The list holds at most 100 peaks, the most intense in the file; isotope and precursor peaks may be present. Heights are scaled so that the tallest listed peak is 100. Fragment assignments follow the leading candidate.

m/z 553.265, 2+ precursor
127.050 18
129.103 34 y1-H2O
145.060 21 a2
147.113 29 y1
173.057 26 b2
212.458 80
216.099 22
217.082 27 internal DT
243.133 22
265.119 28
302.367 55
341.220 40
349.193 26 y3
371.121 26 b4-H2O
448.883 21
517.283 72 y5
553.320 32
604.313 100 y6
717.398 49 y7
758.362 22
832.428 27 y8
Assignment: GDTDISPAAMK
Certainty: near certain
Mods: none
Elemental formula: C45H76N12O18S
Monoisotopic mass: 1104.5121 Da
Bonds covered: 7 of 10
Protein's organism: Saccharomyces cerevisiae
Neutral mass: 1104.515 Da

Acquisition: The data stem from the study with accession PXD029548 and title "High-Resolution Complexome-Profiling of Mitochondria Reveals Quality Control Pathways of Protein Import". This one is from Saccharomyces cerevisiae. Mitochondria (1 mg) isolated by differential centrifugation, solubilised in 1% digitonin, separated by blue native gradient PAGE, cryo-sliced (300 µm); slices digested and analysed by LC-MS/MS on an Orbitrap Exploris 480. Conditions of this sample: material: isolated mitochondria; extract: digitonin-solubilised protein complexes, blue native gel slice; fraction: gel slice 113. enzyme=trypsin. MS/MS acquired on Orbitrap Exploris 480.